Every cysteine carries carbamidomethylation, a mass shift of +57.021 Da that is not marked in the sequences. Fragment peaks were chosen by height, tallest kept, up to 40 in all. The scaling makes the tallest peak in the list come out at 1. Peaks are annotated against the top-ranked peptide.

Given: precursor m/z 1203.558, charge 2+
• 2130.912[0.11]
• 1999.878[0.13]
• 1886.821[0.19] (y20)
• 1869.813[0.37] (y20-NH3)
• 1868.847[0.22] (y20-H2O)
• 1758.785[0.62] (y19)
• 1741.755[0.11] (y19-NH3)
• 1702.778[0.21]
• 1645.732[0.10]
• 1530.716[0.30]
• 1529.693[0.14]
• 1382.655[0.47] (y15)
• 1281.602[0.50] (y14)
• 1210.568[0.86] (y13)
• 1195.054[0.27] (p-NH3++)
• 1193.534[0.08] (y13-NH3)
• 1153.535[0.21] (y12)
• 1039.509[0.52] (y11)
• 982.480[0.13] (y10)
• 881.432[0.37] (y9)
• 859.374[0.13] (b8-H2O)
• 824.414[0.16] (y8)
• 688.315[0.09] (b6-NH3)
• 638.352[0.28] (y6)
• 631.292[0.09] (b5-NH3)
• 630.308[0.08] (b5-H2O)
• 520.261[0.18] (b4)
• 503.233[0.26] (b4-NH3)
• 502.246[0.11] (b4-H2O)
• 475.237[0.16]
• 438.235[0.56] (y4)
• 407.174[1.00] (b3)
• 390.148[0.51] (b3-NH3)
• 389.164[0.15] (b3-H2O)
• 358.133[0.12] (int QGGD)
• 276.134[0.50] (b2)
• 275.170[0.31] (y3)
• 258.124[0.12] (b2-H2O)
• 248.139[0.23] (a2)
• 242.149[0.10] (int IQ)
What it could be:
  QFMIQGGDFTAGNGTGGESIYGAK | 0.99
Chemical formula: C104H156N28O36S; Monoisotopic mass: 2405.0958 Da; Cleavages seen: 15 of 23; Measured neutral mass: 2405.101 Da; Order not shown by the fragments: Q1-F2, G6-F9, G17-E18, S19-I20, G22-K24

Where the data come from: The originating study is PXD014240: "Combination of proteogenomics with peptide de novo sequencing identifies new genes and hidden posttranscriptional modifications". The sample derives from Sordaria macrospora. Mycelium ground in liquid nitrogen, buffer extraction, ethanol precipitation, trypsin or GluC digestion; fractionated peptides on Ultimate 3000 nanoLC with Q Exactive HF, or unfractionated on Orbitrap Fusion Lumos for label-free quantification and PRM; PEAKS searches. Proteolysis was carried out with trypsin.